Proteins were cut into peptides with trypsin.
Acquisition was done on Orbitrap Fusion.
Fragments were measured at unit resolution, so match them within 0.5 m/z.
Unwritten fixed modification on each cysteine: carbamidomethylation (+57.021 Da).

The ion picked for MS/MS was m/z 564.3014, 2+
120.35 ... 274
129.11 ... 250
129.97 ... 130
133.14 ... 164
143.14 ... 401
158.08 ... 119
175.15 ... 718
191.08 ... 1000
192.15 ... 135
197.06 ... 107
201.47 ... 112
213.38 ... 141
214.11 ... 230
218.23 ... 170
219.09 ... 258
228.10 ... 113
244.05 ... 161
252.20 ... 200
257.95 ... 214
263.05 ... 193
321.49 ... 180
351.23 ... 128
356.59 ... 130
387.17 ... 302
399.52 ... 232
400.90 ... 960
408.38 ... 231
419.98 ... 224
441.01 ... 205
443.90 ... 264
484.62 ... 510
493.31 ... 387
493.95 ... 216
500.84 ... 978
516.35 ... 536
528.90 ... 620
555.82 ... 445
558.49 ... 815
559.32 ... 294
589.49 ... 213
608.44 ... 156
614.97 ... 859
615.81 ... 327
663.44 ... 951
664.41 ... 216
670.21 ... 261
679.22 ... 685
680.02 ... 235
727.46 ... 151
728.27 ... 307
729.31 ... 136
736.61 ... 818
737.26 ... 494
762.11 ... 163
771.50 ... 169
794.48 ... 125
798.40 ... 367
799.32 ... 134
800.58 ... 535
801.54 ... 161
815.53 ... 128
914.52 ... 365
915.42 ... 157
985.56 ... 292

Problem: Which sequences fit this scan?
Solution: AAANHFELVR
Match probability: 99%

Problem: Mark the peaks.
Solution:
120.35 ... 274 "n/a"
129.11 ... 250 "n/a"
129.97 ... 130 "n/a"
133.14 ... 164 "n/a"
143.14 ... 401 "b2"
158.08 ... 119 "y1-17"
175.15 ... 718 "y1"
191.08 ... 1000 "n/a"
192.15 ... 135 "n/a"
197.06 ... 107 "n/a"
201.47 ... 112 "n/a"
213.38 ... 141 "n/a"
214.11 ... 230 "b3"
218.23 ... 170 "n/a"
219.09 ... 258 "n/a"
228.10 ... 113 "n/a"
244.05 ... 161 "n/a"
252.20 ... 200 "n/a"
257.95 ... 214 "n/a"
263.05 ... 193 "n/a"
321.49 ... 180 "n/a"
351.23 ... 128 "n/a"
356.59 ... 130 "n/a"
387.17 ... 302 "y3"
399.52 ... 232 "n/a"
400.90 ... 960 "y6(2+)"
408.38 ... 231 "n/a"
419.98 ... 224 "n/a"
441.01 ... 205 "n/a"
443.90 ... 264 "n/a"
484.62 ... 510 "n/a"
493.31 ... 387 "y8(2+)"
493.95 ... 216 "n/a"
500.84 ... 978 "n/a"
516.35 ... 536 "y4"
528.90 ... 620 "y9(2+)"
555.82 ... 445 "n/a"
558.49 ... 815 "n/a"
559.32 ... 294 "n/a"
589.49 ... 213 "n/a"
608.44 ... 156 "n/a"
614.97 ... 859 "n/a"
615.81 ... 327 "n/a"
663.44 ... 951 "y5"
664.41 ... 216 "y5+i"
670.21 ... 261 "n/a"
679.22 ... 685 "n/a"
680.02 ... 235 "n/a"
727.46 ... 151 "n/a"
728.27 ... 307 "n/a"
729.31 ... 136 "n/a"
736.61 ... 818 "n/a"
737.26 ... 494 "n/a"
762.11 ... 163 "n/a"
771.50 ... 169 "n/a"
794.48 ... 125 "n/a"
798.40 ... 367 "n/a"
799.32 ... 134 "n/a"
800.58 ... 535 "y6"
801.54 ... 161 "y6+i"
815.53 ... 128 "n/a"
914.52 ... 365 "y7"
915.42 ... 157 "y7+i"
985.56 ... 292 "y8"